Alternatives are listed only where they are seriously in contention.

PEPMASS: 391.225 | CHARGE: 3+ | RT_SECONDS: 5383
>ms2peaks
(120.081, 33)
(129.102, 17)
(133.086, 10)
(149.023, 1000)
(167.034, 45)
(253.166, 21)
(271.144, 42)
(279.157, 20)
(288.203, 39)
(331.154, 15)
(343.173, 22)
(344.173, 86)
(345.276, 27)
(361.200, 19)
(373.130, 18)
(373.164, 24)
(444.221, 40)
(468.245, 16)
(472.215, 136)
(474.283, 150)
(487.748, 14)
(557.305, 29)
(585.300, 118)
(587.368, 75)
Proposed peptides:
1. ARDELILRW, probability 99%
Modified residues: none
Monoisotopic mass: 1170.6509 Da
Share of listed intensity explained: 34%
Backbone bonds with an ion: 5 of 8
Protein match: Pre-mRNA-splicing regulator WTAP (WTAP, Q15007)
Organism: Homo sapiens
Observed mass: 1170.653 Da
Order not fixed by the main ion series: A1-D3, R8-W9
Marked peaks: 343.173 is b3; 344.173 is y2-NH3; 361.200 is y2; 444.221 is a4; 472.215 is b4; 474.283 is y3; 557.305 is a5; 585.300 is b5; 587.368 is y4

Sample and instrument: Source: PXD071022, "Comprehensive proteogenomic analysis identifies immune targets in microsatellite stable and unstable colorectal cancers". The sample was taken from Homo sapiens. HLA class I immunopeptidomics of primary colorectal tumours was combined with matched RNA-seq. The aim was to find tumour-associated and aberrantly expressed tumour-specific antigens, and to test whether microsatellite-stable tumours are antigen poor compared with microsatellite-unstable ones. Each tumour gave one immunoprecipitation, injected twice. The sample: material: primary tumor tissue (colon); clinical group: colorectal adenocarcinoma; extract: HLA class I peptides (W6/32 immunoprecipitation). Take into account that no protease digestion was applied to these peptides. Which instrument? Orbitrap Ascend.